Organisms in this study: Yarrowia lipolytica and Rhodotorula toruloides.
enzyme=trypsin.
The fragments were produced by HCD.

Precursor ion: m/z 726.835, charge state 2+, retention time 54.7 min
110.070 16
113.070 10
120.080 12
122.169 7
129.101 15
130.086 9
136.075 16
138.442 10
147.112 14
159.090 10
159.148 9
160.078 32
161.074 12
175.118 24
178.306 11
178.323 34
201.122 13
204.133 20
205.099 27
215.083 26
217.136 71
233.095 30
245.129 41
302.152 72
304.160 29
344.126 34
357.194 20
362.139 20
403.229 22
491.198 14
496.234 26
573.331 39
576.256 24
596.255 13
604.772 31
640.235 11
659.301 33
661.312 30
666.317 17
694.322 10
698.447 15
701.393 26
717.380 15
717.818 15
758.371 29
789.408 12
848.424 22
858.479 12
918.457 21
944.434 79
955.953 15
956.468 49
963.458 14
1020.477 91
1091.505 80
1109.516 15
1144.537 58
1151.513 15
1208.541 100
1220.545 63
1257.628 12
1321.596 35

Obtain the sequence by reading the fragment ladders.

Converting the precursor at m/z 726.835 (2+) to neutral mass gives 1451.655 Da.

y series from the C-terminal end, starting value H2O + H+ (19.018):
y1 175.118: +156.100 = R
y2 304.160: +129.042 = E
y3 403.229: +99.069 = V
y5 573.331: +170.102 = a gap that fits A + V, or G + L/I (order open)
y6 701.393: +128.062 = Q
y7 848.424: +147.031 = M(+15.99)
y8 963.458: +115.034 = D
y9 1020.477: +57.019 = G
y10 1151.513: +131.036 = M
y11 1208.541: +57.028 = G
The gap from the last y ion to the whole peptide (MH+) is 244.12, which corresponds to a gap that fits F + P, or L/I + M (order open)

Start at 1.007 (a proton) and follow the b series from the N-terminus:
b2 245.129: +244.122 = a gap that fits F + P, or L/I + M (order open)
b3 302.152: +57.023 = G

What the steps support is <244.122>GMGDM(ox)Q<170.102>VER; they leave the rest open.

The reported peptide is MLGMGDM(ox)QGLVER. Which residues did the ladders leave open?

- ML: calculated 244.125, observed 244.122
- GL: calculated 170.106, observed 170.102
Total: 1451.657 Da calculated, 1451.655 Da from the precursor.

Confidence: very strong
What each peak is:
- 175.118: y1
- 217.136: a2
- 245.129: b2
- 302.152: b3
- 304.160: y2
- 403.229: y3
- 573.331: y5
- 576.256: y10++
- 596.255: y11-NH3++
- 604.772: y11++
- 661.312: y12++
- 701.393: y6
- 717.818: precursor-H2O++
- 848.424: y7
- 963.458: y8
- 1020.477: y9
- 1144.537: y11-CH4SO
- 1151.513: y10
- 1208.541: y11
- 1257.628: y12-CH4SO
Probable co-eluting peptide: MTEFGEVYYEGK (2+, m/z 726.82): y1 147.112, y2 204.133, b2 233.095, b3 362.139, y4 496.234, y5 659.301, y6 758.371, y8 944.434, y9 1091.505, y10 1220.545, y11 1321.596